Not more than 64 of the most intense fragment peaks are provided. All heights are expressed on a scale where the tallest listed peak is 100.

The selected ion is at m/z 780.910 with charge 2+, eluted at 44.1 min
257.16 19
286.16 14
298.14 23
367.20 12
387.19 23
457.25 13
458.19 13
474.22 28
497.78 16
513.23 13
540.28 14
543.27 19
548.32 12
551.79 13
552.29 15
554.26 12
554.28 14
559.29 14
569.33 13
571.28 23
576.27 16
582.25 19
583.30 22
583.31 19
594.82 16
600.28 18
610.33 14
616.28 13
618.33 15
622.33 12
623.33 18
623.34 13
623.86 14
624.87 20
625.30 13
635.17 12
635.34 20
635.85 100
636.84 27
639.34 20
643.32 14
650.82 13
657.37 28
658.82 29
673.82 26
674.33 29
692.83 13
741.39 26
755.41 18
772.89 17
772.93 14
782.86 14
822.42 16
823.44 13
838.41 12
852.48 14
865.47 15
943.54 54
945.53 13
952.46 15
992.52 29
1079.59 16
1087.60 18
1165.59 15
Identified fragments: {"b3-H2O": 298.14, "b4": 387.19, "b5": 474.22, "b6-H2O": 513.23, "y4": 548.32, "y12++": 623.33, "y8": 943.54, "y10": 1087.60}
What it could be:
1. DTVASGSPINAIM[+15.9949]LR [probable]
Modifications: oxidation on M13
Chemical formula: C65H113N19O23S
Calculated mass: 1559.7977 Da
Bonds covered: 5 of 14
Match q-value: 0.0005
From protein: UDP-glucose 4-epimerase (galE, A0A5C6KWG7)
Species: Phocaeicola dorei
Precursor neutral mass: 1559.805 Da

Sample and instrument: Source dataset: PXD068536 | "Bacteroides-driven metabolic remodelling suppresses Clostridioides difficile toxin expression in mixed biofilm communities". This one is from Phocaeicola dorei CL02T00C15. The sample: strain: CL02T00C15; medium: SAB+ broth. Digested with trypsin. Acquisition instrument: timsTOF Pro.